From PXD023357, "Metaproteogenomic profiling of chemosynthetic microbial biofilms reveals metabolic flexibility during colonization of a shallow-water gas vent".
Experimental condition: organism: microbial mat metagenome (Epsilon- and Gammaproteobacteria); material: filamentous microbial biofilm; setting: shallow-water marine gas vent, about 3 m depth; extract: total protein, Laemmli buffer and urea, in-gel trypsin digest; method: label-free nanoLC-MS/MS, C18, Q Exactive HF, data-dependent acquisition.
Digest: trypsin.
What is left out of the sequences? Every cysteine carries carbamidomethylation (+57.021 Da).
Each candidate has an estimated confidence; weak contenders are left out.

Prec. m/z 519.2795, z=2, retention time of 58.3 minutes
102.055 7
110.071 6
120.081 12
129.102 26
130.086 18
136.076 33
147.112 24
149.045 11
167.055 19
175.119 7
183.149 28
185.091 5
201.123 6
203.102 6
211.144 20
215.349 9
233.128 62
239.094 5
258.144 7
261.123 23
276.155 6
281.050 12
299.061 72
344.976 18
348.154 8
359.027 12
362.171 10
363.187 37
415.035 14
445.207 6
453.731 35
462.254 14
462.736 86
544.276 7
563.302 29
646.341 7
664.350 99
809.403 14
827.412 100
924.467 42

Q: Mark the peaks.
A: 102.06 imm. E | 129.10 y_1-H2O+ | 130.09 y_1-NH3+ | 136.08 imm. Y | 147.11 y_1+ | 183.15 a_2+ | 185.09 internal TT-H2O | 201.12 internal TV | 203.10 internal TT | 211.14 b_2+ | 233.13 internal PY-CO | 258.14 y_2-H2O+ | 261.12 internal PY | 276.16 y_2+ | 362.17 internal PYT | 363.19 y_3+ | 453.73 y_8-H2O++ | 462.25 y_4+ | 462.74 y_8++ | 563.30 y_5+ | 646.34 y_6-H2O+ | 664.35 y_6+ | 809.40 y_7-H2O+ | 827.41 y_7+ | 924.47 y_8+

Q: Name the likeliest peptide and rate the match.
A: LPYTTVSEK
P(correct): 99%

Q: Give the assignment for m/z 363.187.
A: The peak at m/z 363.187 comes from y_3+, that is, the last 3 residues (SEK), charge 1+.

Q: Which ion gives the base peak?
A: m/z 827.412 is assigned as y_7+, that is, the last 7 residues (YTTVSEK), charge 1+.